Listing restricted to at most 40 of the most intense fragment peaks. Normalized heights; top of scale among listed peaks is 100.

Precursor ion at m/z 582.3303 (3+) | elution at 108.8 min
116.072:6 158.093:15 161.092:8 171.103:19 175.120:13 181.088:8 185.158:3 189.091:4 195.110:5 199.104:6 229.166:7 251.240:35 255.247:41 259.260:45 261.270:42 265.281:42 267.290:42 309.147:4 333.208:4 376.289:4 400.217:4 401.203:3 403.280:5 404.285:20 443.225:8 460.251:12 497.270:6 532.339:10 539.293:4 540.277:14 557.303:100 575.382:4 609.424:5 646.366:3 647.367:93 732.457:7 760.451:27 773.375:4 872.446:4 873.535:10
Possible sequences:
- (+304.21)-VQDILVTDPPTSR | 0.99
Calculated mass: 1743.9692 Da
Explained intensity: 49%
Bonds covered: 9 of 12
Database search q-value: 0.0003
Observed mass: 1743.969 Da
Stretches of unproven order: T7-D8, P10-S12
Ions assigned: 158.093: y1-NH3, 175.120: y1, 376.289: a1, 404.285: b1, 443.225: y4-NH3, 460.251: y4, 532.339: b2, 539.293: y5-H2O, 540.277: y5-NH3, 557.303: y5, 647.367: b3, 732.457: a4, 760.451: b4, 773.375: y7, 872.446: y8, 873.535: b5

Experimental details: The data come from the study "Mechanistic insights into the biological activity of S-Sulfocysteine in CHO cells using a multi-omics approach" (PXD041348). Organism(s): Cricetulus griseus. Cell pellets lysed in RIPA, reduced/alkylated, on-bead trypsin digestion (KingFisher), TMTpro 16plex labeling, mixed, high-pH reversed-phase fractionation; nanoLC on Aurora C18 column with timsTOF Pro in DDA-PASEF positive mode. Recorded for this sample: run type: fraction series; strain: CHO-K1 GS; material: cells; extract: tryptic peptides, high pH reversed-phase fraction; fraction: fraction 2. Proteins were digested with trypsin. Instrument = timsTOF Pro.